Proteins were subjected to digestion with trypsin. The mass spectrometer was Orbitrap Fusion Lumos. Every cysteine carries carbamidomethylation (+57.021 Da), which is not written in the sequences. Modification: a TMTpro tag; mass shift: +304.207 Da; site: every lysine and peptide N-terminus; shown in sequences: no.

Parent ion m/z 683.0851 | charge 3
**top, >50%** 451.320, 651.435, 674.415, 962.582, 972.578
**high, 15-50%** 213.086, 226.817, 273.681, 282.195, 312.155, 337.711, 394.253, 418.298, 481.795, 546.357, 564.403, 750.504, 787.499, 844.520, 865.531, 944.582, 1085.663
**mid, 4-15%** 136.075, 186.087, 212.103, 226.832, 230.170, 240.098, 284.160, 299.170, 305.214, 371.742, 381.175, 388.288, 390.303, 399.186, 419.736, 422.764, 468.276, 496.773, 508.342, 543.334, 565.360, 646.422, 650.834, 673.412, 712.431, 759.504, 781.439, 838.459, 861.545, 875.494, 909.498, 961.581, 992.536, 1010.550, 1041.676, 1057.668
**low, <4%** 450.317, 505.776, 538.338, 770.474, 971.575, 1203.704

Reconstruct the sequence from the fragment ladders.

The precursor's neutral mass is 2046.233 Da, given m/z 683.0851 and charge 3+.

Series: y; read from: C-terminus; start: water plus a proton (19.018):
y1 451.320: +432.302 = K(+304.21)
y2 564.403: +113.083 = L/I
y3 651.435: +87.032 = S
y4 750.504: +99.069 = V
y5 865.531: +115.027 = D
y6 962.582: +97.051 = P
Subtract the last y ion from the whole peptide (MH+): 1084.66 = an unresolved gap

b series, reading in from the N-terminus, initial value a proton (1.007):
b1 418.298: +417.291 = L/I with the terminal +304.21
b2 546.357: +128.059 = Q
b3 674.415: +128.058 = Q
b4 787.499: +113.084 = L/I
b5 844.520: +57.021 = G
b6 972.578: +128.058 = Q
b7 1085.663: +113.085 = L/I

Spectrum assigned to LQQLGQIPDVSLK (calc. 2046.233 Da). The masses do not tell L from I, so that choice is not read from the ladders.

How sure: very high
Peak annotations:
- internal GQ, 186.09
- internal PD, 213.09
- internal QLG, 299.17
- tag ion, 305.21
- internal PDV, 312.16
- a1, 390.30
- internal PDVS, 399.19
- b1, 418.30
- y1, 451.32
- y6++, 481.80
- y7++, 538.34
- b2, 546.36
- y2, 564.40
- a3, 646.42
- y3, 651.44
- b3, 674.42
- y4, 750.50
- a4, 759.50
- b4-NH3, 770.47
- b4, 787.50
- b5, 844.52
- y5, 865.53
- a6, 944.58
- y6, 962.58
- b6, 972.58
- a7, 1057.67
- b7, 1085.66
Further peaks fit a co-eluting peptide: YVDVGATYYFNK/3 at m/z 683.37, with y2 565.36, y3 712.43, b4 781.44, b5 838.46, y4 875.49, b6 909.50, b7 1010.55